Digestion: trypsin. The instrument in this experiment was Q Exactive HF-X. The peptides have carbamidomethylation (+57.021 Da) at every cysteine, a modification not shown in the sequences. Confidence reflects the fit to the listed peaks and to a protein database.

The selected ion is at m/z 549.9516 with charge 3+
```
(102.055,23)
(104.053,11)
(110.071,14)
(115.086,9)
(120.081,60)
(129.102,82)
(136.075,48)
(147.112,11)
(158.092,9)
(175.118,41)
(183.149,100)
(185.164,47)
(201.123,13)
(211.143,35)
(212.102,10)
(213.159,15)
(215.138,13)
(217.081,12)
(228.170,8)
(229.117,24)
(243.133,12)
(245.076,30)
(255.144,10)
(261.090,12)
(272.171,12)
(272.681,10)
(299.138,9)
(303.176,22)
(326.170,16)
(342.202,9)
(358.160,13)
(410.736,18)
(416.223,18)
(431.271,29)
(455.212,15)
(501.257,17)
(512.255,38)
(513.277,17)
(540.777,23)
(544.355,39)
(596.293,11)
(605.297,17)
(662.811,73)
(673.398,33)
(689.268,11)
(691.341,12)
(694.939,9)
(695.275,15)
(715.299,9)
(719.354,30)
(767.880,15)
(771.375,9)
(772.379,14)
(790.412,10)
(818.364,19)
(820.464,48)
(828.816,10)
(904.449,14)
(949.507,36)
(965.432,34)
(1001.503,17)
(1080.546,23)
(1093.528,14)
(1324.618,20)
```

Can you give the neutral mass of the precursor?
1646.833 Da = 3 × (m/z − 1.00728).

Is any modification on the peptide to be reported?
No.

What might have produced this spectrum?
#1 LPIDEMEFELKQR, almost certain

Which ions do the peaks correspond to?
102.055 (Imm-E), 104.053 (Imm-M), 120.081 (Imm-F), 158.092 (y1-NH3), 175.118 (y1), 183.149 (a2), 201.123 (internal-ID-CO), 211.143 (b2), 215.138 (internal-EL-CO), 217.081 (internal-DE-CO), 229.117 (internal-ID), 243.133 (internal-EL), 245.076 (internal-DE), 261.090 (internal-EM), 272.681 (y4^2), 303.176 (y2), 326.170 (internal-PID), 358.160 (internal-IDE), 410.736 (y6^2), 431.271 (y3), 455.212 (internal-PIDE), 512.255 (y12^3), 540.777 (y8^2), 544.355 (y4), 596.293 (y9-H2O^2), 605.297 (y9^2), 662.811 (y10^2), 673.398 (y5), 715.299 (internal-PIDEME), 719.354 (y11^2), 767.880 (y12^2), 820.464 (y6), 949.507 (y7), 1080.546 (y8), 1324.618 (y10)